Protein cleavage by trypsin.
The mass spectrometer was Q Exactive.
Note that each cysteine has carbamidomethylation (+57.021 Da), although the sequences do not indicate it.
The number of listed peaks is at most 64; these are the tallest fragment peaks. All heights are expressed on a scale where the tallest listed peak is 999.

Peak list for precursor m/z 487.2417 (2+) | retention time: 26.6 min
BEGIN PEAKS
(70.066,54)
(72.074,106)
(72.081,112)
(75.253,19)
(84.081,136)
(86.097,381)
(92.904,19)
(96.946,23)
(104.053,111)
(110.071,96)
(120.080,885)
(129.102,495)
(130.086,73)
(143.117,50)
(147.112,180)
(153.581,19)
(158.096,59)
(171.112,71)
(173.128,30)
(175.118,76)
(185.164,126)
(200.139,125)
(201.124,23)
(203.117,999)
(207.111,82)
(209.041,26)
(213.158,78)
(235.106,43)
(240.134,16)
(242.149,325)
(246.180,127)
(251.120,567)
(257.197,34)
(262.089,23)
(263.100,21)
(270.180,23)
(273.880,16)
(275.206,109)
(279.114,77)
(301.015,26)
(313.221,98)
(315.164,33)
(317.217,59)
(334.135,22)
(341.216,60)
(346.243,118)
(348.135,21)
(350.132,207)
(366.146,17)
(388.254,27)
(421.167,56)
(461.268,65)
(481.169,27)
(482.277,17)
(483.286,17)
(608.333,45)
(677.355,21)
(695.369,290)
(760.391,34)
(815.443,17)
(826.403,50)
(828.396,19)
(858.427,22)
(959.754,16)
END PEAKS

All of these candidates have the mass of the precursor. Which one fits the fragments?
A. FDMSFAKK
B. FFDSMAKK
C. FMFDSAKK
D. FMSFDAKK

Option D.

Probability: 99%
Fragment assignments: 84.081 [imm. K-NH3], 104.053 [imm. M], 120.080 [imm. F], 129.102 [y1-H2O], 130.086 [y1-NH3], 147.112 [y1], 251.120 [a2], 257.197 [y2-H2O], 275.206 [y2], 279.114 [b2], 315.164 [internal DAK], 334.135 [internal FDA], 346.243 [y3], 348.135 [b3-H2O], 350.132 [internal SFD], 366.146 [b3], 421.167 [internal SFDA], 461.268 [y4], 481.169 [internal MSFD], 608.333 [y5], 677.355 [y6-H2O], 695.369 [y6], 826.403 [y7]